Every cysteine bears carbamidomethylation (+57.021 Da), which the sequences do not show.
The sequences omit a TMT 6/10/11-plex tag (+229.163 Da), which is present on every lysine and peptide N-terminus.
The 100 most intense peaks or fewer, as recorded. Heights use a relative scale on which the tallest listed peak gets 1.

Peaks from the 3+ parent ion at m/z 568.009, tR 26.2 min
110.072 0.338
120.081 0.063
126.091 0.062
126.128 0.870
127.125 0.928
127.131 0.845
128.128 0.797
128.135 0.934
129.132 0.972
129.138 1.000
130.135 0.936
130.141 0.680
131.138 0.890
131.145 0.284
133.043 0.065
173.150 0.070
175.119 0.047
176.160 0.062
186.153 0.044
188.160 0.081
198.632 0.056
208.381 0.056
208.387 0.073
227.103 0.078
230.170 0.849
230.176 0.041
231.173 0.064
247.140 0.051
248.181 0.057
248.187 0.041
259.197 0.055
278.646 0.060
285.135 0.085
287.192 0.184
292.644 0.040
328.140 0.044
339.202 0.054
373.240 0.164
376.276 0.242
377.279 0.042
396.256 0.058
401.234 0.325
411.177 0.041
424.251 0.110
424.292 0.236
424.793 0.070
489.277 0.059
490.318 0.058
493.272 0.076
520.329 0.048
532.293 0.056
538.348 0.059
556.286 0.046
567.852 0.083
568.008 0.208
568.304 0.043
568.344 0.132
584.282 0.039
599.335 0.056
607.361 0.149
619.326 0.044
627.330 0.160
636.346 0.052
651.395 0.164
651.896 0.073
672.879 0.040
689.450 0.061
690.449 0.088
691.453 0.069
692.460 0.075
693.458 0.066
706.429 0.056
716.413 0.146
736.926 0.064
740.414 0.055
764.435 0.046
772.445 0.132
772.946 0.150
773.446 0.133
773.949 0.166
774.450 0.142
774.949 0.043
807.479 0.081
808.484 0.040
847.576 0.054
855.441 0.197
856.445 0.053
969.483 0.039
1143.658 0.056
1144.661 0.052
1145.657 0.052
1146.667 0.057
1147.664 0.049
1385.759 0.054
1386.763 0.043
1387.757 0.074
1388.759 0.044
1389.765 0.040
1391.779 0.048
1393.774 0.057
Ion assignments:
y1	376.276
y3	847.576
y3²⁺	424.292
y5²⁺	538.348
y7²⁺	651.395
b1	287.192
b2	401.234
b4	627.330
b5	740.414
b6	855.441
b7	969.483
a1	259.197
a2	373.240
a4	599.335
precursor³⁺	568.008
cleaved tag	230.170
tag reporter	126.128
tag reporter	127.125
tag reporter	127.131
tag reporter	128.128
tag reporter	128.135
tag reporter	129.132
tag reporter	129.138
tag reporter	130.135
tag reporter	130.141
tag reporter	131.138
tag reporter	131.145
cleaved tag iso1	231.173
y1 iso1	377.279
y3²⁺ iso1	424.793
precursor³⁺ iso1	568.344
y7²⁺ iso1	651.896
b6 iso1	856.445
Peptide: GNPEIDNKK
Certainty: secure
Alternatives: nothing close
Mods: only the fixed ones; Molecular formula: C66[13C]12H131N16[15N]3O22; Monoisotopic mass: 1701.0030 Da; Share of listed intensity explained: 73%; Protein: Ribonuclease H2 subunit B (RNASEH2B, Q5TBB1); Position in protein: 146-154; Measured neutral mass: 1701.005 Da; Residues the ladder does not order: P3-E4

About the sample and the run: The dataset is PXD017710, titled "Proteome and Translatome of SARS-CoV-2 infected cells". Sampled organism(s): Homo sapiens. The digest was prepared with trypsin. Fragmentation by HCD; spectra measured on Q Exactive HF.